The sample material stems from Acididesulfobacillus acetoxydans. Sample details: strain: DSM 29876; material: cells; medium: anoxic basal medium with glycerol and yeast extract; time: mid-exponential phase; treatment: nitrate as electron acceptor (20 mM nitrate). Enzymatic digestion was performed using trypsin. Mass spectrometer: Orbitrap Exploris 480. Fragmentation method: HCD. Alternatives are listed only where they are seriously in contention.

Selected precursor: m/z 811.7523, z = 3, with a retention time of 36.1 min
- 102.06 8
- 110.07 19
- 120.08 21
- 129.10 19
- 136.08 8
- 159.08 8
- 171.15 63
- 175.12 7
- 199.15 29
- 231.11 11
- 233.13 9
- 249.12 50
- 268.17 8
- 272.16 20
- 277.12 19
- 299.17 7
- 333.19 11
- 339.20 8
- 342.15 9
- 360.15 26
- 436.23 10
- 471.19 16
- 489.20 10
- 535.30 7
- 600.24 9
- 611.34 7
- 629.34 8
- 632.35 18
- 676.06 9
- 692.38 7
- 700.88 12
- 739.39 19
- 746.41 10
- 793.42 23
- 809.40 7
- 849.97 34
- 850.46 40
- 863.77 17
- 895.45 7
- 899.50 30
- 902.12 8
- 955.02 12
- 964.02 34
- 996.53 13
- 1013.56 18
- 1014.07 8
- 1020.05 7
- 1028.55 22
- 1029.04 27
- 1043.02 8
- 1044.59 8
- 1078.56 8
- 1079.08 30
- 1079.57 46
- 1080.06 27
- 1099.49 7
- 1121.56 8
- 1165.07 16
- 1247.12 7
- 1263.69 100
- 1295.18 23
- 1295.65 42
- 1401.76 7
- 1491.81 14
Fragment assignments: y1 +R (175.12), y5 (611.34), y6 +Q (739.39), y9 +SAV (996.53), y12 +PGL (1263.69), y12²⁺ (632.35), y13²⁺ +H (700.88), y15²⁺ +NA (793.42), y16²⁺ +I (849.97), y17²⁺ +V (899.50), y18²⁺ +E (964.02), y19²⁺ +E (1028.55), y20²⁺ +T (1079.08), b2 +EF (277.12), y18-H2O²⁺ (955.02), b3-H2O (360.15), b4-H2O (489.20), b21-NH3²⁺ (1121.56), a1 (102.06), a2 (249.12), SA internal (159.08), PGL internal (268.17), LSA internal (272.16), INA internal (299.17), INAH internal (436.23), immonium H (110.07), immonium F (120.08), y16²⁺+i (850.46), y20²⁺+i (1079.57)
Candidate: EFTEEVINAHPGLSAVQFAFAR
Probability correct: 0.99
Other contenders: nothing close
Modifications: none
Theoretical neutral mass: 2432.2125 Da
Backbone bonds with an ion: 12 of 21
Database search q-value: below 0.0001
Protein: Cobalt-precorrin-7 (C15)-methyltransferase [decarboxylating]/trimethylsulfonium-tetrahydrofolate N-methyltransferase (DEACI_2573, A0A8S0WGH9)
Position in protein: 90-111